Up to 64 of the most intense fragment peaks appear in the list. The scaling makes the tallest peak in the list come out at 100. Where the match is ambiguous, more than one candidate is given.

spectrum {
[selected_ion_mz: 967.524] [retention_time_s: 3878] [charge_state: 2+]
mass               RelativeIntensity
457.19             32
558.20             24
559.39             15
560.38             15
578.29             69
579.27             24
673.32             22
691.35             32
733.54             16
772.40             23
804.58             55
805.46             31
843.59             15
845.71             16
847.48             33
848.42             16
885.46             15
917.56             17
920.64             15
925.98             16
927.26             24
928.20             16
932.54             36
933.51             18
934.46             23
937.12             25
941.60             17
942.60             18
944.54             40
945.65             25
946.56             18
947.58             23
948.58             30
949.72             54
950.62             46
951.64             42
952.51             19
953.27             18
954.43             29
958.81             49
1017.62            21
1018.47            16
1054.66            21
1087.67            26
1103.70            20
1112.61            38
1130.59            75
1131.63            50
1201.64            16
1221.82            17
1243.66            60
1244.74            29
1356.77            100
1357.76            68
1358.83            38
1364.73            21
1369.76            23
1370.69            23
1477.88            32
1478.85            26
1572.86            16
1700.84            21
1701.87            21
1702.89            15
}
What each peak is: 578.29 = y5 | 691.35 = y6 | 804.58 = y7 | 917.56 = y8 | 1087.67 = y10 | 1201.64 = y11 | 1364.73 = y12 | 1477.88 = y13 | 457.19 = b4 | 847.48 = b7 | 1017.62 = b9 | 1130.59 = b10 | 1243.66 = b11 | 1356.77 = b12 | 1700.84 = b15 | 673.32 = y6-H2O | 1112.61 = b10-H2O | 958.81 = precursor-H2O²⁺ | 579.27 = y5 isotope | 805.46 = y7 isotope | 848.42 = b7 isotope | 1018.47 = b9 isotope | 1131.63 = b10 isotope | 1244.74 = b11 isotope | 1357.76 = b12 isotope | 1478.85 = y13 isotope | 1701.87 = b15 isotope
Top candidate: ARNDIYNLGILISQESK, 0.99
Calculated monoisotopic mass: 1933.0269 Da; Matched intensity: 54%; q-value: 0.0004; Observed mass: 1933.033 Da; Order taken from the database: A1-D4, L8-G9, S13-E15, S16-K17

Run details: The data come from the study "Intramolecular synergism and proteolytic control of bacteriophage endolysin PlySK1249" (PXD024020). Organisms in this study: Streptococcus agalactiae FSL S3-026 and Streptococcus dysgalactiae subsp. equisimilis SK1249. The sample was digested using trypsin. Fragment tolerance: 0.5 m/z.